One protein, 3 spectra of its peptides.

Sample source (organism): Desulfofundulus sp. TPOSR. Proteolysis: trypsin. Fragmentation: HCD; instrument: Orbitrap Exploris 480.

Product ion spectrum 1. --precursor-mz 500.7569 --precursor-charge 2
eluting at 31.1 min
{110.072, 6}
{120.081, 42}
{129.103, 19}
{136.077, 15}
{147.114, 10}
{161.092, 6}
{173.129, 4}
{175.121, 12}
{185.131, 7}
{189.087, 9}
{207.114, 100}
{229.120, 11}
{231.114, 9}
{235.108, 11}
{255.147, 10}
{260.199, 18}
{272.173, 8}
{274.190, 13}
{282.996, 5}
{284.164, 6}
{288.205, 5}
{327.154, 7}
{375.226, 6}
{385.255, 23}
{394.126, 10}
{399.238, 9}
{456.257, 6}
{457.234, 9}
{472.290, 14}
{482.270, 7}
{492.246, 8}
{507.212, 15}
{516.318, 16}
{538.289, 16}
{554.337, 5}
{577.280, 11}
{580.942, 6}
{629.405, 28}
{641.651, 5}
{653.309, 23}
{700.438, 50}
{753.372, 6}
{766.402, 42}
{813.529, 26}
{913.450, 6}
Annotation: immonium F = 120.081 | y1-H2O = 129.103 | immonium Y = 136.077 | y1 = 147.114 | a2 = 207.114 | internal-LD = 229.120 | b2 = 235.108 | y2 = 260.199 | y3 = 375.226 | internal-DYD = 394.126 | y7²⁺ = 457.234 | precursor-NH3²⁺ = 492.246 | internal-LDYD = 507.212 | y4 = 538.289 | y5 = 653.309 | y6 = 766.402
Potential peptides:
1) SFLDYDIK 99%

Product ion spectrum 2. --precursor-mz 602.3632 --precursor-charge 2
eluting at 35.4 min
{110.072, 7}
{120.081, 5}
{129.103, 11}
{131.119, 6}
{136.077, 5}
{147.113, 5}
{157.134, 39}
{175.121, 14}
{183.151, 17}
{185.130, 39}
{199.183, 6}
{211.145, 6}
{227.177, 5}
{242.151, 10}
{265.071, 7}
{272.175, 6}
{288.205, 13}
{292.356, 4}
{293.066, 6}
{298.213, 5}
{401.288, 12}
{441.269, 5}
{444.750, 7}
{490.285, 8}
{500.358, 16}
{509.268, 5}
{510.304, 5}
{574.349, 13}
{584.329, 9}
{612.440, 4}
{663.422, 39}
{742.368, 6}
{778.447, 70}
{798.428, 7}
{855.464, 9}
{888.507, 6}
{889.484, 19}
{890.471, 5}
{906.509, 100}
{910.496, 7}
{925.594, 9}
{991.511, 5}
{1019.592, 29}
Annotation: immonium Y = 136.077 | a2 = 157.134 | y1 = 175.121 | b2 = 185.130 | internal-LI-CO = 199.183 | internal-LI = 227.177 | internal-IQ = 242.151 | y2 = 288.205 | b3 = 298.213 | y3 = 401.288 | y7-H2O²⁺ = 444.750 | y4 = 500.358 | y8²⁺ = 510.304 | y5 = 663.422 | y6 = 778.447 | y7-H2O = 888.507 | y7-NH3 = 889.484 | y7 = 906.509 | y8 = 1019.592
Potential peptides:
1) ALIQDYVILR 99%

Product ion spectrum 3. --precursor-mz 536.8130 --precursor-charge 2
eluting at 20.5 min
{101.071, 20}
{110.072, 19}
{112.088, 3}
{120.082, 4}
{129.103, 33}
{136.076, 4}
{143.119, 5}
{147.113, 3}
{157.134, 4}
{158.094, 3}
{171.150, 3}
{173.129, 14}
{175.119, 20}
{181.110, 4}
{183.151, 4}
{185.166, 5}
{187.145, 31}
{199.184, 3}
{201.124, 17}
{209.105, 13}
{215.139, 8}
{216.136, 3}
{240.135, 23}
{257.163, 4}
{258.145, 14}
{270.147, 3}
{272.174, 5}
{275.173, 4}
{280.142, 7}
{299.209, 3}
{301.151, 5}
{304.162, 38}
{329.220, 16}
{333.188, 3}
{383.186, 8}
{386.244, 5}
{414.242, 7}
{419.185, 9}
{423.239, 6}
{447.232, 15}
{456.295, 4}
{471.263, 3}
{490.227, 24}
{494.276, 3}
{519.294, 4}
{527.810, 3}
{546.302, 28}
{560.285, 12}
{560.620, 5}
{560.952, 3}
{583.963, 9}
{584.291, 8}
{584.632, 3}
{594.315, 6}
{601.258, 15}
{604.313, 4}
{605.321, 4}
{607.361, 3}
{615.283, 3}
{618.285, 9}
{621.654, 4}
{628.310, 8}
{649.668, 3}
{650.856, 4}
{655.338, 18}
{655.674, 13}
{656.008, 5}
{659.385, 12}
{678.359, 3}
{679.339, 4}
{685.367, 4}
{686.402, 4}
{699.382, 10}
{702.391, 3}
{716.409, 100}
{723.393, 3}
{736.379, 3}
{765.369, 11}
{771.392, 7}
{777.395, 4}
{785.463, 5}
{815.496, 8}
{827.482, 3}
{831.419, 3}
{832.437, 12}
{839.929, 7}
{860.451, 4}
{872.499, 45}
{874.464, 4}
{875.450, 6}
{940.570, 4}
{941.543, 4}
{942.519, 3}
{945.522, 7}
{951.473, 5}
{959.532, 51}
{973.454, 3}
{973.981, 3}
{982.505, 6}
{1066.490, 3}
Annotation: immonium R-NH3 = 112.088 | y1-NH3 = 158.094 | a2 = 173.129 | y1 = 175.119 | b2 = 201.124 | b3-H2O = 240.135 | b3 = 258.145 | internal-SGVG = 301.151 | y3 = 333.188 | y4 = 447.232 | y10-H2O²⁺ = 471.263 | precursor-H2O²⁺ = 527.810 | y5 = 546.302 | y6 = 659.385 | y7-NH3 = 699.382 | y7 = 716.409 | y9 = 872.499 | y10 = 959.532
Potential peptides:
1) ISGVGLVNTGR 99%
Probable second peptide in the scan: KLFNDLAPR/2 at m/z 537.31, with y2 = 272.174 | y4 = 456.295 | y6 = 685.367 | y7 = 832.437 | y8 = 945.522

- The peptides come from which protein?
  Uncharacterized protein YPO0396 (SAMN02745219_02383, A0A1M6INZ1, Desulfofundulus thermosubterraneus).

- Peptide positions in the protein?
  ALIQDYVILR (262-271), ISGVGLVNTGR (552-562), SFLDYDIK (988-995).

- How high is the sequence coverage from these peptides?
  Sequence coverage: 29/1128 residues, 3%.